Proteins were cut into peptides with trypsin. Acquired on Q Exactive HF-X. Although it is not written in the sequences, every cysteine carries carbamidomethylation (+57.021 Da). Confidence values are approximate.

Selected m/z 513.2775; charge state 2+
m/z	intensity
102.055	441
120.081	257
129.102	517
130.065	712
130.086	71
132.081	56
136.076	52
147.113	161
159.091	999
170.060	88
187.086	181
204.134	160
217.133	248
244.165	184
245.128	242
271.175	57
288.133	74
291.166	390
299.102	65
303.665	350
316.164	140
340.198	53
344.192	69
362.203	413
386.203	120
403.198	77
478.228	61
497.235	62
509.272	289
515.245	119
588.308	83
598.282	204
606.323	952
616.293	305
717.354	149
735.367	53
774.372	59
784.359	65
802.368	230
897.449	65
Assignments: 147.11 = y1, 244.17 = y2, 897.45 = y7, 129.10 = y1-H2O, 130.09 = y1-NH3, 102.06 = Imm-E, 120.08 = Imm-F
Proposed peptides: {"KMEVFFPK": "probable, 90%"}
Mods: none
Chemical formula: C50H76N10O11S
Calculated mass: 1024.5416 Da
Error: -1.1 ppm
Bond coverage: 3 of 7
Observed mass: 1024.540 Da
Residues whose order the peaks leave open: M2-F6
Probable second peptide in the scan: KAADETWEPFASGK, 3+, precursor 512.92. Ions: 204.13 = y2, 271.18 = b3, 291.17 = y3, 362.20 = y4, 386.20 = b4, 509.27 = y5, 515.25 = b5, 606.32 = y6, 616.29 = b6, 735.37 = y7, 802.37 = b7